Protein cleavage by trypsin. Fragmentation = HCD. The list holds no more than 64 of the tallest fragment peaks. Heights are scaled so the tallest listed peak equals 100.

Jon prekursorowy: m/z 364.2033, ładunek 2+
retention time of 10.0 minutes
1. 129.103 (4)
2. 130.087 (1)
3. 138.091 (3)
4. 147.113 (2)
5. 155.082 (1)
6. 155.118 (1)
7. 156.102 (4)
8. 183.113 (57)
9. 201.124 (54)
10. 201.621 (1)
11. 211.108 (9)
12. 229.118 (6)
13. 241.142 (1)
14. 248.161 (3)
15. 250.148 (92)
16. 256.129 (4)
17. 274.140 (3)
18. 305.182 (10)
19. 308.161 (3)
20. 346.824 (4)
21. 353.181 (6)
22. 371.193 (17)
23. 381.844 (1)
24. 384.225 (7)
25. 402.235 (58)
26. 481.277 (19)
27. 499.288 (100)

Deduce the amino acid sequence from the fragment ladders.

Precursor record: m/z 364.2033 | charge 2+ | neutral mass 726.392 Da.

Reading the y ions from the C-terminus, with water plus a proton (19.018) as the start:
y1 147.113: +128.095 = K
y2 248.161: +101.048 = T
y3 305.182: +57.021 = G
y4 402.235: +97.053 = P
y5 499.288: +97.053 = P
Remainder from the last y ion to MH+: 228.11 = perhaps D + L/I, or E + V, or M + P (order unknown)

So far the sequence reads [228.11 Da]PPGTK, with masses in place of the unread parts.

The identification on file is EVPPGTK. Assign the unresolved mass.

The gap of 228.11 is EV, calculated 228.111.
Whole peptide: calculated 726.391 Da, measured 726.392.

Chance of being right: 99%
Annotation: y5 (499.288); y5++ (250.148); y4 (402.235); a2 (201.124); y5-H2O (481.277); y3 (305.182); b2-H2O (211.108); y4-H2O (384.225); b2 (229.118); internal PPGT (353.181); internal PGT (256.129); y1-H2O (129.103); y2 (248.161); b3-H2O (308.161); y1 (147.113); y4++ (201.621); y5-H2O++ (241.142); internal PG (155.082); y1-NH3 (130.087)